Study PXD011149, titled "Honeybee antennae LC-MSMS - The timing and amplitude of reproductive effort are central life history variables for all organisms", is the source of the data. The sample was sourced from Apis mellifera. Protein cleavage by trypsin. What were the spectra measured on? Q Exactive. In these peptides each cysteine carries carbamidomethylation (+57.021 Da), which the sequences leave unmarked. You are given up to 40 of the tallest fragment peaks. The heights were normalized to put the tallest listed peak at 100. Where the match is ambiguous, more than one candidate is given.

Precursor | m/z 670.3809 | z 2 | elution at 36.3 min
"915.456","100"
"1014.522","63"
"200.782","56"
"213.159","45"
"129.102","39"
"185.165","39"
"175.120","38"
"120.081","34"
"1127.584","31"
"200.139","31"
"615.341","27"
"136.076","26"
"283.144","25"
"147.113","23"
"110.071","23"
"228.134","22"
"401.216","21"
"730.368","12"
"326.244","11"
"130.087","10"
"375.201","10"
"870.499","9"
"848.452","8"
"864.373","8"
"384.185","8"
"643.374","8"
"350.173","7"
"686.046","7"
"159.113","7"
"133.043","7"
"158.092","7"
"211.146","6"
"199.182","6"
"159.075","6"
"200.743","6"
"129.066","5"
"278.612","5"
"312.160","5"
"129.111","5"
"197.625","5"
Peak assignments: 175.120 is y1 +R | 401.216 is y3 +PE | 615.341 is y5 +TL | 730.368 is y6 +D | 915.456 is y8 +GQ | 1014.522 is y9 +V | 213.159 is b2 +VL | 326.244 is b3 +I | 158.092 is y1-NH3 | 384.185 is y3-NH3 | 185.165 is a2 | 211.146 is int(LP)
Match: VLIVGQDTLPER
ID confidence: very high
Modifications: none
Molecular formula: C59H102N16O19
Calculated mass: 1338.7507 Da
Bonds covered: 7 of 11
Protein match: Neurotactin (LOC408447, A0A7M7M5I8)
Precursor neutral mass: 1338.747 Da
Stretches of unproven order: V1-L2, G5-Q6, T8-L9, P10-E11